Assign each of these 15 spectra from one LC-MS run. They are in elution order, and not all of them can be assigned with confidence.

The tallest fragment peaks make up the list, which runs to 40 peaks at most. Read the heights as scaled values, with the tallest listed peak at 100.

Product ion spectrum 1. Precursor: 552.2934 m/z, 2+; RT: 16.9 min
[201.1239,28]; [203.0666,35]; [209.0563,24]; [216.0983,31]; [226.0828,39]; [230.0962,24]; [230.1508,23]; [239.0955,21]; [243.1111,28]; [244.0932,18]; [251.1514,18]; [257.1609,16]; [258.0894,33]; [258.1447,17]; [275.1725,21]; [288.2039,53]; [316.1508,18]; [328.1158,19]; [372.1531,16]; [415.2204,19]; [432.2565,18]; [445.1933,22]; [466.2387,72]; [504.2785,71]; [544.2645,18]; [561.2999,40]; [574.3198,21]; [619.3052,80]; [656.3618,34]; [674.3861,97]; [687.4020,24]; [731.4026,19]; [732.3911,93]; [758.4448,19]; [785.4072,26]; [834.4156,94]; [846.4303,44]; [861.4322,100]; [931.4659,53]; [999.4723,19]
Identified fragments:
- y2 +QK, 275.1725
- y5 +DAI, 574.3198
- y6 +L, 687.4020
- y7 +A, 758.4448
- b2 +TN, 216.0983
- y2-H2O, 257.1609
- y2-NH3, 258.1447
- b3-NH3, 328.1158
Proposed sequence: TNEALDAIQK isolated at M+1
How sure: 90%

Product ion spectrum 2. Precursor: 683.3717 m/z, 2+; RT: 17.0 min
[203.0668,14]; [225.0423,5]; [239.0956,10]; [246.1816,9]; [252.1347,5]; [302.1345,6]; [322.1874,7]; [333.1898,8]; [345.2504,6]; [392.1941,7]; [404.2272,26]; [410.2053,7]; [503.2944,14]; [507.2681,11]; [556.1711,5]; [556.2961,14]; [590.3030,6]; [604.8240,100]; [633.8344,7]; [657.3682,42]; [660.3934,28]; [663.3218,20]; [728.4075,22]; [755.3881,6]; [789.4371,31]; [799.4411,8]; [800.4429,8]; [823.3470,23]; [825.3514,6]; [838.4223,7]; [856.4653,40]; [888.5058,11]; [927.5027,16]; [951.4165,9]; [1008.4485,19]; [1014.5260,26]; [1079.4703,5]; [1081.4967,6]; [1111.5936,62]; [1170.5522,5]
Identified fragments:
- y7, 657.3682
- y8 +A, 728.4075
- y9 +A, 799.4411
- y10 +G, 856.4653
- y11 +A, 927.5027
- y12 +S, 1014.5260
- y13 +P, 1111.5936
- y13 2+, 556.2961
- y14 2+ +P, 604.8240
- b4-H2O, 333.1898
- internal GPP, 252.1347
- internal PPSAG, 410.2053
- y9 iso1, 800.4429
Proposed sequence: VGPPSAGAAPAGASVR isolated at M+1
How sure: 99%

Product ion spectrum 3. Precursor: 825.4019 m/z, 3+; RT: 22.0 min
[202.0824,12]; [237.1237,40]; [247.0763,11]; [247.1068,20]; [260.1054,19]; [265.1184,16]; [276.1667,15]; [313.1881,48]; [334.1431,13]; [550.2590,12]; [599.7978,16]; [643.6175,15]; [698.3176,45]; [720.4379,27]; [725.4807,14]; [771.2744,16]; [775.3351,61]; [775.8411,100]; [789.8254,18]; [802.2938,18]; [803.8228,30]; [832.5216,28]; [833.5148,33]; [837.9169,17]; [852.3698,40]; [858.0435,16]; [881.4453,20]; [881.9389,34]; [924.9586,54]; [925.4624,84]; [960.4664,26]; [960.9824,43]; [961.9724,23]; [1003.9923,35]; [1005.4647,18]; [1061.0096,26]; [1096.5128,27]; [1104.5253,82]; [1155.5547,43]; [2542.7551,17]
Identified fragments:
- y7, 832.5216
- y15 2+, 837.9169
- y16 2+ +S, 881.4453
- y17 2+ +S, 924.9586
- y18 2+ +A, 960.4664
- y19 2+ +S, 1003.9923
- y20 2+ +N, 1061.0096
- y21 2+ +S, 1104.5253
- b2 +YT, 265.1184
- b2-H2O, 247.1068
- b3-H2O, 334.1431
- a2, 237.1237
- y17 2+ iso1, 925.4624
Proposed sequence: YTSNSASSYSTTSTSDLPPPRPR isolated at M+2
How sure: 90%

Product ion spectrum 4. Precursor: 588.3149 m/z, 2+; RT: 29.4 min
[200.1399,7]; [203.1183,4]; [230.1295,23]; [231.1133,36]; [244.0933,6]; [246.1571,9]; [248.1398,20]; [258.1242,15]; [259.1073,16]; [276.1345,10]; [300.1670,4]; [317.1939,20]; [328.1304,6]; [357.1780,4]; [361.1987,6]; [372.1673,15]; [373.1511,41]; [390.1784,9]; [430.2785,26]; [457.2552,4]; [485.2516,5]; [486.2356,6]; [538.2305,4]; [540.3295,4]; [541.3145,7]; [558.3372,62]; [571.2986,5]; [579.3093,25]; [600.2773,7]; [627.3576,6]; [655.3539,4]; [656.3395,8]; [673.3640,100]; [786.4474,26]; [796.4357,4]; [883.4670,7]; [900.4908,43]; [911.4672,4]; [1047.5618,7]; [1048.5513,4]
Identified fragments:
- y2 +AR, 246.1571
- y3 +A, 317.1939
- y4 +I, 430.2785
- y5 +Q, 558.3372
- y6 +N[+0.9840], 673.3640
- y7 +L, 786.4474
- y8 +N, 900.4908
- y9 +F, 1047.5618
- b2 +QF, 276.1345
- b3 +N, 390.1784
- y3-NH3, 300.1670
- y5-NH3, 541.3145
- y6-NH3, 656.3395
- y8-NH3, 883.4670
- b2-H2O, 258.1242
- b2-NH3, 259.1073
- b3-H2O, 372.1673
- b3-NH3, 373.1511
- b4-H2O, 485.2516
- b4-NH3, 486.2356
- b5-H2O, 600.2773
- a2, 248.1398
- prec-H2O 2+, 579.3093
- internal N[+0.9840]Q, 244.0933
- internal LN[+0.9840]Q, 357.1780
Proposed sequence: QFNLN[+0.9840]QIAAR
How sure: 99%

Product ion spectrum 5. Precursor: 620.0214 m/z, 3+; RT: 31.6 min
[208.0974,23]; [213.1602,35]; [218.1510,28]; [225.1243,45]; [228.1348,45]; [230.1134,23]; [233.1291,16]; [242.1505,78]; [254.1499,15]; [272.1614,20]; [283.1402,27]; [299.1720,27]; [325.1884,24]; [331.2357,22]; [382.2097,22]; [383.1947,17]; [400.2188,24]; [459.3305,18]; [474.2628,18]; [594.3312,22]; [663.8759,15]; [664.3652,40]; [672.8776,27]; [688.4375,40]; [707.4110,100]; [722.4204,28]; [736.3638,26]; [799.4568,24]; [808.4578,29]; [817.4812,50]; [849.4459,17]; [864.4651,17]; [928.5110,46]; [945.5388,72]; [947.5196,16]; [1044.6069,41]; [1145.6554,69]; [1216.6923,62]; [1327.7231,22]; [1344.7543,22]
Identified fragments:
- y2 +AK, 218.1510
- y3 +L, 331.2357
- y4 +K, 459.3305
- y6 +TQ, 688.4375
- y7 +E, 817.4812
- y8 +Q, 945.5388
- y9 +V, 1044.6069
- y10 +T, 1145.6554
- y11 +A, 1216.6923
- y12 +Q, 1344.7543
- y12 2+, 672.8776
- y13 2+ +V, 722.4204
- y15 2+ +TA, 808.4578
- b2 +LQ, 242.1505
- y8-NH3, 928.5110
- y12-NH3, 1327.7231
- y12-H2O 2+, 663.8759
- y12-NH3 2+, 664.3652
- b2-NH3, 225.1243
- b3-H2O, 325.1884
- internal VQ, 228.1348
- internal QT, 230.1134
- internal TAV-H2O, 254.1499
- internal TAV, 272.1614
- internal AVQ, 299.1720
- internal QTAV, 400.2188
Proposed sequence: LQTAVQATVQETQKLAK isolated at M+1
How sure: 99%

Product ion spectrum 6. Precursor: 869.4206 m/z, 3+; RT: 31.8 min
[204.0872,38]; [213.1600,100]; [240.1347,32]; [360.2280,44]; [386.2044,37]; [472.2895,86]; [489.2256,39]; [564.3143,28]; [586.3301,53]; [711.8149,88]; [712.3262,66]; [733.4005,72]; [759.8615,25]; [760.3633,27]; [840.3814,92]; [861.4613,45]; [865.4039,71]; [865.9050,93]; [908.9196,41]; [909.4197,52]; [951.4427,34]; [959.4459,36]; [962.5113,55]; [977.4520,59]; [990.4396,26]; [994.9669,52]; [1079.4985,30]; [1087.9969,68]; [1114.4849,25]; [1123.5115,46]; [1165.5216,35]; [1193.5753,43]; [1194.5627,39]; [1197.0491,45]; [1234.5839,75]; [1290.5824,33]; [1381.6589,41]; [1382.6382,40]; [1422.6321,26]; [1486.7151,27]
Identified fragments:
- y6, 712.3262
- y8 +GA, 840.3814
- y9 +H, 977.4520
- y9 2+, 489.2256
- y12 +GTV, 1234.5839
- y13 +F, 1381.6589
- y14 2+ +H, 759.8615
- y16 2+ +PN, 865.4039
- y17 2+ +S, 908.9196
- y18 2+ +T, 959.4459
- y19 2+ +A, 994.9669
- y21 2+ +GE, 1087.9969
- y22 2+ +A, 1123.5115
- y23 2+ +F, 1197.0491
- b2 +VL, 213.1600
- b3 +F, 360.2280
- y21-NH3 2+, 1079.4985
- y14 2+ iso1, 760.3633
- y16 2+ iso1, 865.9050
- y17 2+ iso1, 909.4197
Proposed sequence: VLFAGEATSPNHFGTVHGASETGYR isolated at M+1
How sure: 99%

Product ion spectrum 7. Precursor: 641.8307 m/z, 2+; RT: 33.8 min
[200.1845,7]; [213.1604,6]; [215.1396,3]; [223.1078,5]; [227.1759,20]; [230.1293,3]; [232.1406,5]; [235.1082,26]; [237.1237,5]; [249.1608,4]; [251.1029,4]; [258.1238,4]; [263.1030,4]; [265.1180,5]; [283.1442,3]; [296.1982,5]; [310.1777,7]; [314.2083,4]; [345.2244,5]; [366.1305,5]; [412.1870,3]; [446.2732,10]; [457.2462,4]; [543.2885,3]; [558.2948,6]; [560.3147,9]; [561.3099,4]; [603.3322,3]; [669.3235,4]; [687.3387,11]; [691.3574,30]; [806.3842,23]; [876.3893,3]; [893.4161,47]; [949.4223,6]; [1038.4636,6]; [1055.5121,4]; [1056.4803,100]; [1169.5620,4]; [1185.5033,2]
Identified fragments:
- y2 +GR, 232.1406
- y3 +L, 345.2244
- y4 +T, 446.2732
- y5 +N, 560.3147
- y6 +M, 691.3574
- y7 +N[+0.9840], 806.3842
- y8 +S, 893.4161
- y9 +Y, 1056.4803
- y10 +I, 1169.5620
- b2 +LI, 227.1759
- y5-NH3, 543.2885
- y8-NH3, 876.3893
- y9-H2O, 1038.4636
- internal TL, 215.1396
- internal YS-CO, 223.1078
- internal YS, 251.1029
- internal YSN[+0.9840], 366.1305
Proposed sequence: LIYSN[+0.9840]MNTLGR
How sure: 99%

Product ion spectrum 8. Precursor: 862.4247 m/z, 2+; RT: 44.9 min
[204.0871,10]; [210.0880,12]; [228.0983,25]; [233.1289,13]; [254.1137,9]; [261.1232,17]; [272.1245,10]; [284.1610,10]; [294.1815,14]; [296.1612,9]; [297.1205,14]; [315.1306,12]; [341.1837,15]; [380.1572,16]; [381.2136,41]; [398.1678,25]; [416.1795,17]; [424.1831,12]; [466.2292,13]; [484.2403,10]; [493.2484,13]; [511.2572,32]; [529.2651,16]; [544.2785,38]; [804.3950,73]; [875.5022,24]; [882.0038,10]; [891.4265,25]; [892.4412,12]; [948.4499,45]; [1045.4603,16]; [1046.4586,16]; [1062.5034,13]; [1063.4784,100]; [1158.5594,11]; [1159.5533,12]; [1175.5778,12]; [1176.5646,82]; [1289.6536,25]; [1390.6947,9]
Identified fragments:
- y2 +FK, 294.1815
- y3 +S, 381.2136
- y4 +Y, 544.2785
- y6 +PY, 804.3950
- y7 +S, 891.4265
- y8 +G, 948.4499
- y9 +N[+0.9840], 1063.4784
- y10 +L, 1176.5646
- y11 +L, 1289.6536
- y12 +T, 1390.6947
- y9-H2O, 1045.4603
- y9-NH3, 1046.4586
- y10-H2O, 1158.5594
- b3-H2O, 228.0983
- b4-H2O, 315.1306
- b5-H2O, 416.1795
- b6-H2O, 529.2651
- internal PY-CO, 233.1289
- internal PY, 261.1232
- y10-H2O iso1, 1159.5533
Proposed sequence: GSTSTLLN[+0.9840]GSPYYSFK isolated at M+1
How sure: 90%

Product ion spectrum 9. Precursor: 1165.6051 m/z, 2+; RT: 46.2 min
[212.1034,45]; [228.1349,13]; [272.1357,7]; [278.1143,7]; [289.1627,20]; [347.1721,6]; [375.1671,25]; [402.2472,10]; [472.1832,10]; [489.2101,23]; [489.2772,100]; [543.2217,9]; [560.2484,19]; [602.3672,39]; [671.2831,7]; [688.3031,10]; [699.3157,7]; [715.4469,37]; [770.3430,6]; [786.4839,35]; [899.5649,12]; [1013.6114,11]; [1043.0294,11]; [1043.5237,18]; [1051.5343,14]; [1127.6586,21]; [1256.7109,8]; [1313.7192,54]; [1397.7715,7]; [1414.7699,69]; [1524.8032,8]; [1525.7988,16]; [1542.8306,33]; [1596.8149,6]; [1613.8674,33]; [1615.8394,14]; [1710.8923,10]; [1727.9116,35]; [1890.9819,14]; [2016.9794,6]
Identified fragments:
- y2 +NR, 289.1627
- y3 +I, 402.2472
- y4 +S, 489.2772
- y5 +I, 602.3672
- y6 +L, 715.4469
- y7 +A, 786.4839
- y8 +L, 899.5649
- y9 +N, 1013.6114
- y10 +N, 1127.6586
- y11 +E, 1256.7109
- y12 +G, 1313.7192
- y13 +T, 1414.7699
- y14 +Q, 1542.8306
- y15 +A, 1613.8674
- y16 +N, 1727.9116
- y17 +Y, 1890.9819
- y19 2+ +PN, 1051.5343
- b2 +IN, 228.1349
- y2-NH3, 272.1357
- y14-H2O, 1524.8032
- y14-NH3, 1525.7988
- y16-NH3, 1710.8923
- y19-NH3 2+, 1043.0294
- b6-NH3, 699.3157
- b7-NH3, 770.3430
- internal NP, 212.1034
- internal NY, 278.1143
- internal PNY, 375.1671
- internal NPNY, 489.2101
- internal PNYNA, 560.2484
- internal PNYNAQ, 688.3031
- y19-NH3 2+ iso1, 1043.5237
Proposed sequence: INPNYNAQTGENNLALISINR isolated at M+1
How sure: 99%

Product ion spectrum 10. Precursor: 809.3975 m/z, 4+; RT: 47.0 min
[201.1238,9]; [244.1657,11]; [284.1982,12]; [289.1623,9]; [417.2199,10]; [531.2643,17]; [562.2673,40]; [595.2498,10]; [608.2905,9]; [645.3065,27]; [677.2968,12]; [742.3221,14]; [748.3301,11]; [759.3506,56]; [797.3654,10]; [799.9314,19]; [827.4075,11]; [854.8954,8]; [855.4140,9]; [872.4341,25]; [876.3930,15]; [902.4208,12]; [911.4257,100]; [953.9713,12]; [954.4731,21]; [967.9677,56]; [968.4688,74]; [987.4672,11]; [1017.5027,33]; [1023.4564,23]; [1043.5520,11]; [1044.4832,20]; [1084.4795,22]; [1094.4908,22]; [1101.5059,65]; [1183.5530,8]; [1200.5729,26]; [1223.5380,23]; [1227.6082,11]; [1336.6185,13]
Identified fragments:
- y2 +NR, 289.1623
- y3 +Q, 417.2199
- y4 +N, 531.2643
- y5 +N, 645.3065
- y6 +N, 759.3506
- y7 +L, 872.4341
- y8 +D, 987.4672
- y9 +G, 1044.4832
- y10 +G, 1101.5059
- y11 +V, 1200.5729
- b7, 827.4075
- b11, 1227.6082
- b14 2+ +HND, 797.3654
- b16 2+ +LD, 911.4257
- b17 2+ +I, 967.9677
- b18 2+ +V, 1017.5027
- y6-NH3, 742.3221
- y7-NH3, 855.4140
- y10-NH3, 1084.4795
- y11-NH3, 1183.5530
- b16-H2O 2+, 902.4208
- b17 2+ iso1, 968.4688
Proposed sequence: LKGHFEN[+0.9840]GETIHNDLDIVVGGDLNNNQNR isolated at M+1
How sure: 90%

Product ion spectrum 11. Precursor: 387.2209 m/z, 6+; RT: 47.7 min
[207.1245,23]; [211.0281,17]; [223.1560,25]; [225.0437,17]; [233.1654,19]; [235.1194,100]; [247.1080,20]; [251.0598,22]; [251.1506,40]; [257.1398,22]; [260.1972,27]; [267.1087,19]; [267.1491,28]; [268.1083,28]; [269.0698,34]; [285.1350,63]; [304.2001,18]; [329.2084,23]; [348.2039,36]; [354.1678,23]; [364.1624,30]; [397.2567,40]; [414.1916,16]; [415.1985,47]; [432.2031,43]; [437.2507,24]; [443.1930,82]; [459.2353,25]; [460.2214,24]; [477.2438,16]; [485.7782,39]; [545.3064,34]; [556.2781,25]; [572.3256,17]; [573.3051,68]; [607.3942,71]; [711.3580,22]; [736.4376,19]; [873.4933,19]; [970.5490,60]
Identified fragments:
- y2 +IK, 260.1972
- y3 +H, 397.2567
- y5 +PI, 607.3942
- y5 2+, 304.2001
- y6 +E, 736.4376
- y7 +H, 873.4933
- y7 2+, 437.2507
- y8 +P, 970.5490
- y8 2+, 485.7782
- b3 +QYK[+57.0215], 477.2438
- y9-H2O 2+, 545.3064
- b3-H2O, 459.2353
- b3-NH3, 460.2214
- b4-H2O, 572.3256
- b4-NH3, 573.3051
- internal PIH, 348.2039
- internal PHE, 364.1624
- internal FFH, 432.2031
- internal PHEPIH, 711.3580
Proposed sequence: QYK[+57.0215]LLTLFFHPHEPIHIK
How sure: 25%
Could also be: [+57.0215]-QYKLLTLFFHPHEPIHIK [10%]
These differ only in where the modification sits.

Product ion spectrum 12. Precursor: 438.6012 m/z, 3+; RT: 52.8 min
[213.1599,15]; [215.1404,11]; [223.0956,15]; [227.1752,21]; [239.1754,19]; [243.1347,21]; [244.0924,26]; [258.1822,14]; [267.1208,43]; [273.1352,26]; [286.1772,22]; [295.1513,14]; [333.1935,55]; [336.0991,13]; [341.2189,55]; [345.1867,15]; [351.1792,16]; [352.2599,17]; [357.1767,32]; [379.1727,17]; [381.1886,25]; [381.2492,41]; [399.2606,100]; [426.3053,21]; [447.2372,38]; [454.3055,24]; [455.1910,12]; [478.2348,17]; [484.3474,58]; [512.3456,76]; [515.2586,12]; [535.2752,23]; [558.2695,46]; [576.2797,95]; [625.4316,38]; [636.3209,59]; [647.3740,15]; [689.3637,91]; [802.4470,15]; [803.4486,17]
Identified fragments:
- y2 +WK, 333.1935
- y3 +N, 447.2372
- y4 +E, 576.2797
- y5 +L, 689.3637
- y5 2+, 345.1867
- y6 +L, 802.4470
- b2 +K[+58.0055]V, 286.1772
- b3 +L, 399.2606
- b4 +L, 512.3456
- b5 +L, 625.4316
- y4-H2O, 558.2695
- b3-H2O, 381.2492
- a2, 258.1822
- a4, 484.3474
- internal VL, 213.1599
- internal LE-CO, 215.1404
- internal LL, 227.1752
- internal LE, 243.1347
- internal EN, 244.0924
- internal LEN, 357.1767
Proposed sequence: K[+58.0055]VLLLLENWK
How sure: 75%

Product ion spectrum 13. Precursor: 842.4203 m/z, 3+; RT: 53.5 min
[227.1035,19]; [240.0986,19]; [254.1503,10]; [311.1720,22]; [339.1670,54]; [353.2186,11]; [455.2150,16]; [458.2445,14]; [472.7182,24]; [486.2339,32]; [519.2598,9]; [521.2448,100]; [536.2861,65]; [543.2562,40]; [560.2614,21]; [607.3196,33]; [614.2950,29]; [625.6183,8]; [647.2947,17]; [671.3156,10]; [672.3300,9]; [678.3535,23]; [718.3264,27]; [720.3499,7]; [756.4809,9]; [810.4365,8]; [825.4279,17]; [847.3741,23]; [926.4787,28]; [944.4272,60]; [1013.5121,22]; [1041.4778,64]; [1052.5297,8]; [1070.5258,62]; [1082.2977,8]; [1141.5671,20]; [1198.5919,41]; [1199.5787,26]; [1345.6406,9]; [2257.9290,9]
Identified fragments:
- y4, 560.2614
- y5 +S, 647.2947
- y6 +A, 718.3264
- y7 +E, 847.3741
- y8 +P, 944.4272
- y8 2+, 472.7182
- y9 +P, 1041.4778
- y9 2+, 521.2448
- b3-H2O, 254.1503
- b4-H2O, 353.2186
- b8-H2O, 810.4365
- internal PELD, 455.2150
Proposed sequence: ALSVLNTELSPELDPPEASPQC[+57.0215]R isolated at M+2
How sure: 90%

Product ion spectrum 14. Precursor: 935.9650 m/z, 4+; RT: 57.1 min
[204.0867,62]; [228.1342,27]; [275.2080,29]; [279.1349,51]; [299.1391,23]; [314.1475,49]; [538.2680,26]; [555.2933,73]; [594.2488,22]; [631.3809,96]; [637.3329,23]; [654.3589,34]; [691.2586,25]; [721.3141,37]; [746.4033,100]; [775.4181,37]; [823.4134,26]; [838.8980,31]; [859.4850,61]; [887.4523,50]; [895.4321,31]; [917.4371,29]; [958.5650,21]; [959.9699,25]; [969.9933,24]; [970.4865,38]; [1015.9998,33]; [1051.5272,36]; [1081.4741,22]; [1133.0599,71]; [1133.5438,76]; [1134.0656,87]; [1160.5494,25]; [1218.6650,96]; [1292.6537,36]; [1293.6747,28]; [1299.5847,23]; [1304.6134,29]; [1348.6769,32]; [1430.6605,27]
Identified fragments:
- y2 +KK, 275.2080
- y6, 631.3809
- y7 +N[+0.9840], 746.4033
- y8 +I, 859.4850
- y9 +V, 958.5650
- y11 +PY, 1218.6650
- y17 2+, 969.9933
- y18 2+ +Y, 1051.5272
- y19 2+ +Y, 1133.0599
- b3 +NAQ, 314.1475
- b5 +QL, 555.2933
- b6 +V, 654.3589
- b5-NH3, 538.2680
- b6-NH3, 637.3329
- internal NI, 228.1342
- y17 2+ iso1, 970.4865
Proposed sequence: NAQQLVLDYSDNIYYYGEDKQPYVIN[+0.9840]AEGVKK isolated at M+2
How sure: 90%

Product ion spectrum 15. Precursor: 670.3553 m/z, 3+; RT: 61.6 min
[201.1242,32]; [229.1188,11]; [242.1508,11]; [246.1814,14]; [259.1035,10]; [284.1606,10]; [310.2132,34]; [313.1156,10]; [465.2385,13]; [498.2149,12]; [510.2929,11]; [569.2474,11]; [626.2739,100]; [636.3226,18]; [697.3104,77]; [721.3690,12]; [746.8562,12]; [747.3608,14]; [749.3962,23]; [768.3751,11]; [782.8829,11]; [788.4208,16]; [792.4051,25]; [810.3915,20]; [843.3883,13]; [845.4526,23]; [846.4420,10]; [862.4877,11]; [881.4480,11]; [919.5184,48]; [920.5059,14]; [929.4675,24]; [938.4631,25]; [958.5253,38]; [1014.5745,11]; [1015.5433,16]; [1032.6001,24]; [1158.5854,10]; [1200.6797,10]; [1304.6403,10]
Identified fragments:
- y3 +YC[+57.0215]R, 498.2149
- y4 +A, 569.2474
- y5 +G, 626.2739
- y6 +A, 697.3104
- y7 +L, 810.3915
- y9 +GA, 938.4631
- b6, 788.4208
- b8 +LG, 958.5253
- internal IGA, 242.1508
Proposed sequence: IPK[+58.0055]EVYLGIGALAGAYC[+57.0215]R
How sure: 35%

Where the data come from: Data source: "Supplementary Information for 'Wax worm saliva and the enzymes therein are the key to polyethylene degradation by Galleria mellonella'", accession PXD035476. Organism of origin: Galleria mellonella. The study asks whether wax worm (Galleria mellonella larva) saliva and its enzymes oxidize and depolymerize polyethylene. Saliva proteins were profiled by shotgun proteomics, and fractions from size exclusion and ion exchange chromatography were analysed to narrow down candidate oxidases. Conditions of this sample: material: saliva; time: larva; medium: beeswax. Cleavage enzyme: trypsin. For these measurements the instrument was Q Exactive HF.